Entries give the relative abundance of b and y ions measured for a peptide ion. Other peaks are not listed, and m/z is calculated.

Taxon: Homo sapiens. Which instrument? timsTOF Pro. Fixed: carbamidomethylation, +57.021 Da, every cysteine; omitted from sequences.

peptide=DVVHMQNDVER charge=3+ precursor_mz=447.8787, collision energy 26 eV
304.16 / 367 y2
314.17 / 330 b3
403.23 / 505 y3
514.73 / 999 y8(2+)
518.26 / 664 y4
564.27 / 617 y9(2+)
582.27 / 377 b5
584.26 / 144 b10(2+)
632.30 / 531 y5
710.33 / 250 b6
760.36 / 526 y6
891.40 / 776 y7
1167.51 / 122 b10

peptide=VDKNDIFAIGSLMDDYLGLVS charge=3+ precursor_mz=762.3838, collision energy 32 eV
375.22 / 674 y4
452.23 / 910 b8(2+)
457.24 / 999 b4
508.77 / 739 b9(2+)
537.28 / 203 b10(2+)
685.35 / 284 b6
817.89 / 398 b15(2+)
832.42 / 503 b7
903.46 / 374 b8
984.47 / 577 b18(2+)
1016.54 / 268 b9
1041.02 / 390 b19(2+)
1073.56 / 73 b10
1160.59 / 341 b11

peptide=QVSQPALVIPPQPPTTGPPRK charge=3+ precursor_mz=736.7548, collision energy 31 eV
315.17 / 999 b3
693.40 / 900 y13(2+)
724.40 / 666 b7
742.93 / 888 y14(2+)
823.47 / 765 b8
853.49 / 555 y8
936.55 / 740 b9
950.54 / 444 y9
1175.65 / 432 y11
1272.71 / 938 y12